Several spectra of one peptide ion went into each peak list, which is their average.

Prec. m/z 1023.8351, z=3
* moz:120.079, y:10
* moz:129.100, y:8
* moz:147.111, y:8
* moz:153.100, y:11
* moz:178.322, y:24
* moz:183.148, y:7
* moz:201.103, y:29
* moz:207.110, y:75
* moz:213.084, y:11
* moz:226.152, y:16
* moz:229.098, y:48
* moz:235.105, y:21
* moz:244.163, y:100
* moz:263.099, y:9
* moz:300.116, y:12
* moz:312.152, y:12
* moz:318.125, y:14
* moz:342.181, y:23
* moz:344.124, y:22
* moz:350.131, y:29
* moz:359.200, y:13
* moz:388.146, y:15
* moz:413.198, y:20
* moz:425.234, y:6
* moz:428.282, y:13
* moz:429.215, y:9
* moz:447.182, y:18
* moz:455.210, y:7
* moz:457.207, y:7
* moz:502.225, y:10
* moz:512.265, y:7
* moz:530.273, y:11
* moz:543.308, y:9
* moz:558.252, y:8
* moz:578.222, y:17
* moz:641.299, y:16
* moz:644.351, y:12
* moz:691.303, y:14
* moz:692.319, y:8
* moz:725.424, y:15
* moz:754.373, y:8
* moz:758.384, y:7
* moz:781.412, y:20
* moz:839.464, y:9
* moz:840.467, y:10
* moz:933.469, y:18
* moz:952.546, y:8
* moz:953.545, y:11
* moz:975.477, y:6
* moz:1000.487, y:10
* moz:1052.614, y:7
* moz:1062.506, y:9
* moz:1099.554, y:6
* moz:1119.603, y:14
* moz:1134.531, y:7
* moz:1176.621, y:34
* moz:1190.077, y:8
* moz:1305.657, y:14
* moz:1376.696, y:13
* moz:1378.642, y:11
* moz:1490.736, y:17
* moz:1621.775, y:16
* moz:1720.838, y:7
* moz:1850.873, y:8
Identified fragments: 120.079 = imm. F, 129.100 = y1-H2O+, 147.111 = y1+, 201.103 = internal-PM-CO, 207.110 = a2+, 213.084 = internal-DP, 226.152 = y2-H2O+, 229.098 = internal-PM, 235.105 = b2+, 244.163 = y2+, 263.099 = internal-FD, 300.116 = internal-SET-H2O, 318.125 = internal-SET, 342.181 = internal-PMI, 344.124 = internal-DPM, 350.131 = b3+, 428.282 = y4+, 429.215 = internal-PMIS, 447.182 = b4+, 457.207 = internal-DPMI, 543.308 = y5+, 558.252 = internal-PMISE, 578.222 = b5+, 644.351 = y6+, 691.303 = b6+, 692.319 = internal-PQLHTN[Deamidated], 781.412 = y7+, 1119.603 = y10+, 1176.621 = y11+, 1190.077 = y22++, 1305.657 = y12+, 1376.696 = y13+, 1490.736 = y14+, 1621.775 = y15+, 1720.838 = y16+
Proposed peptide: SFDPMISETLVEVMNAEGPQLHTN[Deamidated]AIPK
How sure: confident
Calculated monoisotopic mass: 3068.4835 Da
Matched intensity: 69%
Protein: Glutathione reductase (gor, P06715)
Location: 205-232
Organism: Escherichia coli
Stretches of unproven order: S1-F2, S7-E12, P19-L21, A25-I26

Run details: This one is from Escherichia coli. Fragmentation type: HCD.